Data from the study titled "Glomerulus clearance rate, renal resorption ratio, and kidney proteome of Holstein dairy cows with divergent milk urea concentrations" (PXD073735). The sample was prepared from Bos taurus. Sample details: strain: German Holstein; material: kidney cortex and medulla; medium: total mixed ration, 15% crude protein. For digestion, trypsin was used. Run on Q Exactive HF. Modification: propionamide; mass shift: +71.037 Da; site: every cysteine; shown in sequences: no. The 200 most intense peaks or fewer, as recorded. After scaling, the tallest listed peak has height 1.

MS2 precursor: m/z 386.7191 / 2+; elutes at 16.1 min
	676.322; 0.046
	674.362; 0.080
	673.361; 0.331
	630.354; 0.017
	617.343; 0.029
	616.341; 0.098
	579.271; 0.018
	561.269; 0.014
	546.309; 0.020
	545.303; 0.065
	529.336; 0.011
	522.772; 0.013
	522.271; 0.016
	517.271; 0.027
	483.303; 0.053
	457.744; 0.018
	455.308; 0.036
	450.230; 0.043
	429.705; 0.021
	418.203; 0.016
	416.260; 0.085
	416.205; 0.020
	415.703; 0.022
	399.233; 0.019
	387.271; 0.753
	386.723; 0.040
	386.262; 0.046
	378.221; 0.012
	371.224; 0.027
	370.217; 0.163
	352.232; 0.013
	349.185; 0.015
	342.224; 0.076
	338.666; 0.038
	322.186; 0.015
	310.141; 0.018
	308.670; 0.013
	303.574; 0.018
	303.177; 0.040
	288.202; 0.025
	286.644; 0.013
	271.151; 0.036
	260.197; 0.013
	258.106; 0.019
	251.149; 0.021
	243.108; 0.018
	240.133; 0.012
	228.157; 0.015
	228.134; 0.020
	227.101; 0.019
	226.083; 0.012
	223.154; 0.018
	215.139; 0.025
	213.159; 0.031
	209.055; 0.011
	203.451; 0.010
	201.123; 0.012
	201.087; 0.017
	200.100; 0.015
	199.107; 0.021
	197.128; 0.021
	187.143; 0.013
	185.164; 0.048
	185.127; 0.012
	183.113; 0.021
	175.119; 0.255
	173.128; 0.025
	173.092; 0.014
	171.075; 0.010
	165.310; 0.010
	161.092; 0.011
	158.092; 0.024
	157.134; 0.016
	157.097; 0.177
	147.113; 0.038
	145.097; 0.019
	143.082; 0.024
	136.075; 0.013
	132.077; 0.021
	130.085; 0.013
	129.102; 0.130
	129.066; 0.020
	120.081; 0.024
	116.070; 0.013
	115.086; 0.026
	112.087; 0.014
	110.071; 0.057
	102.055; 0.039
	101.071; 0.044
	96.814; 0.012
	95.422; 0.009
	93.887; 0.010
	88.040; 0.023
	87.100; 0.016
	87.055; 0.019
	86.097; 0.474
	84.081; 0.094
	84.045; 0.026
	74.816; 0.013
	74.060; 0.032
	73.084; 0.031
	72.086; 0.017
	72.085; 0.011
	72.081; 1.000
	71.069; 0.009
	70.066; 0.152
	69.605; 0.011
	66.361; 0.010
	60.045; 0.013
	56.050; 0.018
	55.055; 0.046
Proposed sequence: VGAEQLR [secure, 99%]
Molecular formula: C32H57N11O11 | Theoretical neutral mass: 771.4239 Da | From protein: Coronin-7 (CORO7, Q0V8F1)
Annotated peaks:
m/z 72.081: immonium V
m/z 86.097: immonium L/I
m/z 673.361: y6
m/z 175.119: y1
m/z 157.097: b2
m/z 129.102: a2
m/z 616.341: y5
m/z 416.260: y3
m/z 674.362: y6 iso1
m/z 545.303: y4
m/z 101.071: immonium Q
m/z 102.055: immonium E
m/z 73.084: immonium V iso1
m/z 617.343: y5 iso1
m/z 84.045: immonium E-H2O
m/z 288.202: y2
m/z 158.092: y1-NH3
m/z 228.134: b3
m/z 129.066: int(GA)
m/z 546.309: y4 iso1
m/z 258.106: int(EQ)
m/z 399.233: y3-NH3
m/z 201.087: int(AE)
m/z 87.100: immonium L/I iso1
m/z 112.087: immonium R-NH3
m/z 173.092: int(AE-CO)
m/z 308.670: y5 2+